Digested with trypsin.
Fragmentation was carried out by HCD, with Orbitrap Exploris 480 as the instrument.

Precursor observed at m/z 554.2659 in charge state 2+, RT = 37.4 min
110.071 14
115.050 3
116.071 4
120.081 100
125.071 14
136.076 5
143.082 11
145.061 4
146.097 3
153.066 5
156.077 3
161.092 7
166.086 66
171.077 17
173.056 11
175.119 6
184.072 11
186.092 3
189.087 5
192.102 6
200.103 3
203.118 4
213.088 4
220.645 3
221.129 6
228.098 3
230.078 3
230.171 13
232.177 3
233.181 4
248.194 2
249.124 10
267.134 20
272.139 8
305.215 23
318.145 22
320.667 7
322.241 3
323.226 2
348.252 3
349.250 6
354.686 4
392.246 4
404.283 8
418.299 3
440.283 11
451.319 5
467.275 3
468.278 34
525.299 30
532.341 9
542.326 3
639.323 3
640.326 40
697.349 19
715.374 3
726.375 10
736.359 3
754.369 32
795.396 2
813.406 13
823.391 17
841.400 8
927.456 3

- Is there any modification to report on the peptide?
  Yes. Modification list: a TMTpro tag on the N-terminus.

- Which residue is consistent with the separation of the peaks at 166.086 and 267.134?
  The residue mass of threonine (T) is 101.048, which matches the gap of 101.048.

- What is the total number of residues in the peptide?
  8 residues in total.

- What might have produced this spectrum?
  [TMTpro]-YGDGGSTF
How sure: 0.99

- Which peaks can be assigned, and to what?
  * 120.081 = Imm-F
* 166.086 = y_1
* 640.326 = b_3
* 468.278 = b_1
* 754.369 = b_5
* 525.299 = b_2
* 305.215 = cleaved tag
* 267.134 = y_2
* 697.349 = b_4
* 823.391 = b_6-H2O
* 171.077 = int ST-H2O
* 813.406 = a_6
* 173.056 = int GD
* 440.283 = a_1
* 249.124 = y_2-H2O
* 726.375 = a_5
* 841.400 = b_6
* 161.092 = int ST-CO
* 189.087 = int ST
* 136.076 = Imm-Y
* 145.061 = int GS
* 230.078 = int GDG
* 115.050 = int GG
* 736.359 = b_5-H2O

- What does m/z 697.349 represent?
  That peak, m/z 697.349, is b_4: the first 4 residues (YGDG), charge 1+.

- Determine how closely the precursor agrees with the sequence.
  Since the calculated m/z is 554.2675, the error works out to -2.9 ppm.